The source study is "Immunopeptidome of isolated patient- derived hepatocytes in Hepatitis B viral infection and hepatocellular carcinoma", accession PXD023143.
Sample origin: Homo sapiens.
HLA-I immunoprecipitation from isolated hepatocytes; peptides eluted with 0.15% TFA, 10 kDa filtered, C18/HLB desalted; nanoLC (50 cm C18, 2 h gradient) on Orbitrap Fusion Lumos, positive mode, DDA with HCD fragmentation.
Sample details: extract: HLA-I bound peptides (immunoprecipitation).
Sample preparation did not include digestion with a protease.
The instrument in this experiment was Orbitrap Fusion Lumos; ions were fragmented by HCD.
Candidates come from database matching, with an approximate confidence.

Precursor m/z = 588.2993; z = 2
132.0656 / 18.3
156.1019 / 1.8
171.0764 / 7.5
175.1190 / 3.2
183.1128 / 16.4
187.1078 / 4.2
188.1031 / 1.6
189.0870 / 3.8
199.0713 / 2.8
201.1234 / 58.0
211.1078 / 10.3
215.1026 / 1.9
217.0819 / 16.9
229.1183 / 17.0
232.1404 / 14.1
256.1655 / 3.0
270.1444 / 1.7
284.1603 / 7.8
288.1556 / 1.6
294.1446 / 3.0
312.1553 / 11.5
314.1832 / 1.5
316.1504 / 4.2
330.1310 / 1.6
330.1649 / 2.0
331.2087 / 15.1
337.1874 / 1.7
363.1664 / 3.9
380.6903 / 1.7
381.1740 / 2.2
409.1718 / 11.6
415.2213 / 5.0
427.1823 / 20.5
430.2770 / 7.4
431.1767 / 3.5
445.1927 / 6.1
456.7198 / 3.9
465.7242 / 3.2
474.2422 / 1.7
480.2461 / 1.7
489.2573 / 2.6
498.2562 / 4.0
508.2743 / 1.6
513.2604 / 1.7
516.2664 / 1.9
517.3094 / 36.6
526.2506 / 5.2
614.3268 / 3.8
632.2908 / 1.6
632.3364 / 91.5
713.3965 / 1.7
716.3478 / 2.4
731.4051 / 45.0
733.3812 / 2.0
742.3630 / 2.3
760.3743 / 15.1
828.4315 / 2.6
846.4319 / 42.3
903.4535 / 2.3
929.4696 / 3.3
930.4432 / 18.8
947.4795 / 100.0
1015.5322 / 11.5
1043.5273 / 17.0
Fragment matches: 175.1190 y1 +R, 232.1404 y2 +G, 331.2087 y3 +V, 430.2770 y4 +V, 517.3094 y5 +S, 632.3364 y6 +D, 731.4051 y7 +V, 846.4319 y8 +D, 947.4795 y9 +T, 474.2422 y9++, 229.1183 b2 +EV, 330.1649 b3 +T, 445.1927 b4 +D, 314.1832 y3-NH3, 614.3268 y6-H2O, 713.3965 y7-H2O, 929.4696 y9-H2O, 211.1078 b2-H2O, 312.1553 b3-H2O, 427.1823 b4-H2O, 526.2506 b5-H2O, 201.1234 a2, 187.1078 int SV, 189.0870 int TD-CO, 199.0713 int TD-H2O, 215.1026 int DV, 217.0819 int TD, 256.1655 int VVG, 316.1504 int VTD, 330.1310 int DVD, 415.2213 int VTDV, 431.1767 int TDVD
Proposed sequence: EVTDVDSVVGR
Posterior probability: 99%
Modified residues: none
Chemical formula: C48H82N14O20
Mass error: +0.9 ppm
Matched intensity: 75%
Cleavages seen: 9 of 10
Source protein: Dedicator of cytokinesis protein 8 (DOCK8, Q8NF50)
Location: 420-430
Taxon: Homo sapiens
Neutral mass: 1174.584 Da
Residues the ladder does not order: E1-V2